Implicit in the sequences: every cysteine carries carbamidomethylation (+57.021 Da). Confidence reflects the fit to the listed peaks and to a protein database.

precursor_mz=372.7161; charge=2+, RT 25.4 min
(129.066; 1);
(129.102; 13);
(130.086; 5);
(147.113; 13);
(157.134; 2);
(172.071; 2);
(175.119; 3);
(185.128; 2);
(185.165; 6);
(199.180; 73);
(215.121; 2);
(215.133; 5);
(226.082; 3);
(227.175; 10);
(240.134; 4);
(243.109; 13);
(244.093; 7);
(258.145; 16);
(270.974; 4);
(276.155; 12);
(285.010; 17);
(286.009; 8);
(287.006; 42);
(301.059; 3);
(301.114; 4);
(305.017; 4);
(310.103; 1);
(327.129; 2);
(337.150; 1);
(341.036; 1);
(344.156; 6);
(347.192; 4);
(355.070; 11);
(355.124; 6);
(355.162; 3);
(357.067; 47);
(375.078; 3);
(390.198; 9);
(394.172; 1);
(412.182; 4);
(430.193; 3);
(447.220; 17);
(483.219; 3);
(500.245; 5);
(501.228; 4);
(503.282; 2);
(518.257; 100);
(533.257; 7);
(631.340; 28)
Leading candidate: LLAGNEK
Estimated confidence: 65%
Alternative assignments: IIAGNEK (confidence 30%)
Assigned peaks for the first candidate:
(129.066; 1) = internal AG;
(129.102; 13) = y1-H2O+;
(130.086; 5) = y1-NH3+;
(147.113; 13) = y1+;
(157.134; 2) = internal LA-CO;
(172.071; 2) = internal GN;
(175.119; 3) = unknown;
(185.128; 2) = internal LA;
(185.165; 6) = unknown;
(199.180; 73) = a2+;
(215.121; 2) = unknown;
(215.133; 5) = unknown;
(226.082; 3) = internal NE-H2O;
(227.175; 10) = b2+;
(240.134; 4) = unknown;
(243.109; 13) = internal AGN;
(244.093; 7) = internal NE;
(258.145; 16) = y2-H2O+;
(270.974; 4) = unknown;
(276.155; 12) = y2+;
(285.010; 17) = unknown;
(286.009; 8) = unknown;
(287.006; 42) = unknown;
(301.059; 3) = unknown;
(301.114; 4) = internal GNE;
(305.017; 4) = unknown;
(310.103; 1) = unknown;
(327.129; 2) = unknown;
(337.150; 1) = unknown;
(341.036; 1) = unknown;
(344.156; 6) = unknown;
(347.192; 4) = unknown;
(355.070; 11) = unknown;
(355.124; 6) = unknown;
(355.162; 3) = unknown;
(357.067; 47) = unknown;
(375.078; 3) = unknown;
(390.198; 9) = y3+;
(394.172; 1) = unknown;
(412.182; 4) = unknown;
(430.193; 3) = y4-NH3+;
(447.220; 17) = y4+;
(483.219; 3) = unknown;
(500.245; 5) = y5-H2O+;
(501.228; 4) = y5-NH3+;
(503.282; 2) = unknown;
(518.257; 100) = y5+;
(533.257; 7) = unknown;
(631.340; 28) = y6+

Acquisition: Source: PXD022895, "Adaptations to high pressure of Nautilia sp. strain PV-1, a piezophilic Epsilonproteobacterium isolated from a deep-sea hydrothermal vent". The analysed material came from Nautilia sp. PV-1. Proteolytic enzyme: trypsin. These spectra were measured on Q Exactive HF.